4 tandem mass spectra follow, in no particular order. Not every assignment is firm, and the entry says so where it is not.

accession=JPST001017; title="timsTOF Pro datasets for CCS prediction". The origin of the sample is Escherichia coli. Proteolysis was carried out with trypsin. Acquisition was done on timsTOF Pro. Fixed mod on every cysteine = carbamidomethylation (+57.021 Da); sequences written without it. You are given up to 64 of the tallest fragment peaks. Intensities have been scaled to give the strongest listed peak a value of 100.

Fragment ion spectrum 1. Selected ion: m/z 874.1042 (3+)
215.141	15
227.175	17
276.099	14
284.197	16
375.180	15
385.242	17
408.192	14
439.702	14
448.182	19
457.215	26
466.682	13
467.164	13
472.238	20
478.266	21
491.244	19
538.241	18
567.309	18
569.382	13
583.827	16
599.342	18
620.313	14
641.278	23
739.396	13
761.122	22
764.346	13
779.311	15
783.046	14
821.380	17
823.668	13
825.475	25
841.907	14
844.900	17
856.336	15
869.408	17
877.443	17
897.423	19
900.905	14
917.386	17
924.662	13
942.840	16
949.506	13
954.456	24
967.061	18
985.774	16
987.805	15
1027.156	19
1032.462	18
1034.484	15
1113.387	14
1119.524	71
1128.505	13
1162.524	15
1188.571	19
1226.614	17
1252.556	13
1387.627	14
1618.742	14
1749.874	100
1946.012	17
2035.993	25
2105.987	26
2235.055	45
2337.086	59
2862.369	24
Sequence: GLLTEAELDDIFSVQNLM[+15.9949]HPAYK
Confidence: tentative, 60%
Alternatives: another sequence or form [tentative, 40%]
Measured neutral mass: 2619.291 Da
Fragment ions: y4 = 478.266, y15^2 = 897.423, y17 = 2035.993, y20 = 2337.086, b3 = 284.197, b4 = 385.242, b6-H2O = 567.309

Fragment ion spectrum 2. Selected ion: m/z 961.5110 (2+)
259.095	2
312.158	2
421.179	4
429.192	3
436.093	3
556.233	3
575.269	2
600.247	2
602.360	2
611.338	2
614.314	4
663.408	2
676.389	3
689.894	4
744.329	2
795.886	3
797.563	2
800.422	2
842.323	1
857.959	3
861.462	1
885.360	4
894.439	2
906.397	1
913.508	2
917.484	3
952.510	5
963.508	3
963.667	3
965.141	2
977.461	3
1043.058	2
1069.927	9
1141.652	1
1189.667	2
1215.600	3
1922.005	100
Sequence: AHPDVFNILLQVLDDGR
Confidence: good, 90%
Mass error: +0.9 ppm; Measured neutral mass: 1921.007 Da
Fragment ions: y5 = 575.269, y10 = 1141.652, b4 = 421.179, b8 = 894.439, y14-NH3^2 = 800.422, y16-NH3^2 = 917.484, p-H2O^2 = 952.510, p = 1922.005

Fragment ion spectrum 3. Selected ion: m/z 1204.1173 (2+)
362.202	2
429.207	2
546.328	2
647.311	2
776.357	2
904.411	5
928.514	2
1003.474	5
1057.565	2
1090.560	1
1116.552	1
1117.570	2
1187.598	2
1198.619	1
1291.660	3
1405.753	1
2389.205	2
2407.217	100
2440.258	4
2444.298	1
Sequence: TQGAAAFEGAVIAYEPVWAIGTGK
Confidence: good, 90%
Mass error: -0.8 ppm; Measured neutral mass: 2406.220 Da
Fragment ions: y4 = 362.202, y6 = 546.328, y9 = 928.514, y10 = 1057.565, y12 = 1291.660, b5 = 429.207, b7 = 647.311, b8 = 776.357, b10 = 904.411, b11 = 1003.474, b12 = 1116.552, b13 = 1187.598, p = 2407.217

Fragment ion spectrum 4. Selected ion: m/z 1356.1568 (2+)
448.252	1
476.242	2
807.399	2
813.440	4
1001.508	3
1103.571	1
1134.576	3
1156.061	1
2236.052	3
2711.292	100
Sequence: GLAYAPYADLVWCETSTPDLELAR
Confidence: tentative, 60%
Alternatives: another sequence or form [tentative, 40%]
Measured neutral mass: 2710.299 Da
Fragment ions: y7 = 813.440, y9 = 1001.508, y19 = 2236.052, b5 = 476.242, b8 = 807.399, b11 = 1134.576, a5 = 448.252, p = 2711.292